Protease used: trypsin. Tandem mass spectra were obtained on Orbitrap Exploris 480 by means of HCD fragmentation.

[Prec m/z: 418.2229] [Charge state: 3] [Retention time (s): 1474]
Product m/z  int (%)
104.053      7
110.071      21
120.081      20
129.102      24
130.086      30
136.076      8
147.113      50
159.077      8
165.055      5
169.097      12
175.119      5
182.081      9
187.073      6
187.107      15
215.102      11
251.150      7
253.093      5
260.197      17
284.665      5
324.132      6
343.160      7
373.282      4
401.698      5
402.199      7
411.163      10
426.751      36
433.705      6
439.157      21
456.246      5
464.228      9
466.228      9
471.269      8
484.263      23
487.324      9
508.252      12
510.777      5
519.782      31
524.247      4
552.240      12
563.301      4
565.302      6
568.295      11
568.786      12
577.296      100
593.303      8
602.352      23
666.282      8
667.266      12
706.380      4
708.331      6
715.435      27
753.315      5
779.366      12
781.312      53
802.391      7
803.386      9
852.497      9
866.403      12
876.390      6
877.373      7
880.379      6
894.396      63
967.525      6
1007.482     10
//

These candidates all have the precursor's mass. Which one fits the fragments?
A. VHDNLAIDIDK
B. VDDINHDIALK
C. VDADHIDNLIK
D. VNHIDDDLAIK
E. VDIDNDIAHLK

(C)

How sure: 0.99
Annotation: 110.07 (Imm-H) | 129.10 (y1-H2O+) | 130.09 (y1-NH3+) | 147.11 (y1+) | 159.08 (DA-CO internal) | 187.07 (DA internal) | 187.11 (a2+) | 215.10 (b2+) | 251.15 (HI internal) | 253.09 (DH internal) | 260.20 (y2+) | 324.13 (ADH internal) | 343.16 (IDN internal) | 373.28 (y3+) | 426.75 (y7++) | 439.16 (DADH internal) | 456.25 (IDNL internal) | 484.26 (y8++) | 487.32 (y4+) | 510.78 (y9-H2O++) | 519.78 (y9++) | 568.30 (y10-H2O++) | 568.79 (y10-NH3++) | 577.30 (y10++) | 602.35 (y5+) | 715.44 (y6+) | 852.50 (y7+) | 880.38 (b8+) | 967.53 (y8+)